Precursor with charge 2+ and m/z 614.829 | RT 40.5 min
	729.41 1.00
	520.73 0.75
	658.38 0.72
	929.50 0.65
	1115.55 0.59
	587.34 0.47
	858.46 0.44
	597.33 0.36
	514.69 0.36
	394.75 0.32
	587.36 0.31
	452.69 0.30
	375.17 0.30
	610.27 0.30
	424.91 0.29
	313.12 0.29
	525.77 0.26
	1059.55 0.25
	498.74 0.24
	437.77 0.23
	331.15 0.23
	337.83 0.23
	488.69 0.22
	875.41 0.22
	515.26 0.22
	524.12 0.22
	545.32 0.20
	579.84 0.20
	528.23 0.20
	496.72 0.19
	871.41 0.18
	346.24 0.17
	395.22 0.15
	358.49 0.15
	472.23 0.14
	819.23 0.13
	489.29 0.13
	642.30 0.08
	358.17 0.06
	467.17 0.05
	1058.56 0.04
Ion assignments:
587.34: y5
658.38: y6 +A
729.41: y7 +A
858.46: y8 +E
929.50: y9 +A
1115.55: y11 +GE
642.30: b7
358.17: y3-NH3
Interpretation: IGEAEAAVIEAR [99%]
Modified residues: none | Elemental formula: C52H89N15O19 | Matched intensity: 34% | Species: Bos taurus | Precursor neutral mass: 1227.643 Da

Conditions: Species of origin: Bos taurus. Protein cleavage by trypsin. Spectrometer: timsTOF Pro.